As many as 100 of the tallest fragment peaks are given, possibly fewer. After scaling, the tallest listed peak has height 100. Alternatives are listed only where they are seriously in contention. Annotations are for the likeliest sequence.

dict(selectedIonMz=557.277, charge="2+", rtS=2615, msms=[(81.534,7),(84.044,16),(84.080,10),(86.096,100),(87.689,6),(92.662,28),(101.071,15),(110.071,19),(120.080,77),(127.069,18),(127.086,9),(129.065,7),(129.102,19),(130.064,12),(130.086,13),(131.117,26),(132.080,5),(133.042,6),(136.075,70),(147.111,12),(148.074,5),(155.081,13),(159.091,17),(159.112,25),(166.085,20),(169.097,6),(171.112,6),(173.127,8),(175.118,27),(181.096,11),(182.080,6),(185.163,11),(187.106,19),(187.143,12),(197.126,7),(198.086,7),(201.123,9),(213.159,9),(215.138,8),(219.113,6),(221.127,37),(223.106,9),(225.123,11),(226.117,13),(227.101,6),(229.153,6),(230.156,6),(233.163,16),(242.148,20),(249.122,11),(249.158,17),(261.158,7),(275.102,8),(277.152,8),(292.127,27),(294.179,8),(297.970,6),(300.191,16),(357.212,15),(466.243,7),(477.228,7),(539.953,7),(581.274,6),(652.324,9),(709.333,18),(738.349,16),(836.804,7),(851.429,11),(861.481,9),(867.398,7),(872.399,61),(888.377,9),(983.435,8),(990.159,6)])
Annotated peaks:
175.118  y1 +R
466.243  y3 +QY
652.324  y4 +W
709.333  y5 +G
872.399  y6 +Y
242.148  b2 +LQ
983.435  y7-NH3
225.123  b2-NH3
84.044  imm Q-NH3
86.096  imm L/I
101.071  imm Q
136.075  imm Y
159.091  imm W
Sequences that fit:
#1 LQYGWQYR - 0.99
Bond coverage: 5 of 7
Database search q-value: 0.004
Protein match: Protein LEG1 homolog (LEG1, Q6P5S2)
Position in protein: 92-99
Protein's organism: Homo sapiens
Neutral mass: 1112.539 Da

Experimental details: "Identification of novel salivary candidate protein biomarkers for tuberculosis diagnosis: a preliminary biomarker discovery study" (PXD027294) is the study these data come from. Sampled organism(s): Homo sapiens. The sample: material: saliva. The protease here was trypsin. Mass spectrometer Q Exactive, fragmentation HCD.